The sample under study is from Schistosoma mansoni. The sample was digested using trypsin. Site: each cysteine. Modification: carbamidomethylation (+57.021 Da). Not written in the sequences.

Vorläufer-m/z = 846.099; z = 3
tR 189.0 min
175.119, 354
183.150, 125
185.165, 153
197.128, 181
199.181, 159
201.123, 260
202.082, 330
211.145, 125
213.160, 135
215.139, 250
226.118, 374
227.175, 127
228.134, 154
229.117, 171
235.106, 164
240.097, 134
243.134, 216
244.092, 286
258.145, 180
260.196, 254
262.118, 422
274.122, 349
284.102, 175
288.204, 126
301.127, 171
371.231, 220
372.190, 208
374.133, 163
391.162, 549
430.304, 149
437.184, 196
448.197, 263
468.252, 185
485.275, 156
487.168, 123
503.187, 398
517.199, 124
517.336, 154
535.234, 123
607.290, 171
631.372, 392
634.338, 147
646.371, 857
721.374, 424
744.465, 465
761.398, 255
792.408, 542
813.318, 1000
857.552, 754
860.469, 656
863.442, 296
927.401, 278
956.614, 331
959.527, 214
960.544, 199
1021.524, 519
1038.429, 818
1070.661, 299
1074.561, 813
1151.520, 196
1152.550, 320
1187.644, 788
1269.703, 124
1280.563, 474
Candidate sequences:
#1 FYHSYDPQLEWNVLLNSGILK (prob. 0.99)
Molecular formula: C120H174N28O33; Share of listed intensity explained: 34%; Cleavages seen: 14 of 20; Species: Schistosoma mansoni; Precursor neutral mass: 2535.275 Da; Order not fixed by the main ion series: F1-H3, Y5-D6, P7-Q8, G18-I19, L20-K21
Peak labels: 813.318 (b6) | 1038.429 (b8) | 857.552 (y8) | 1280.563 (b10) | 744.465 (y7) | 503.187 (int(HSYD)) | 631.372 (y6) | 956.614 (y9) | 1070.661 (y10) | 448.197 (b3) | 260.196 (y2) | 371.231 (int(SGIL)) | 372.190 (int(LNSG)) | 1151.520 (b9) | 258.145 (int(SGI)) | 517.336 (y5) | 430.304 (y4) | 535.234 (b4)
Likely co-fragmented peptide: FNEILDVVDGIMVAR, 2+, precursor 845.95. Ions: 175.119 (y1) | 262.118 (b2) | 391.162 (b3) | 646.371 (y6) | 761.398 (y7) | 860.469 (y8) | 1074.561 (y10) | 1187.644 (y11)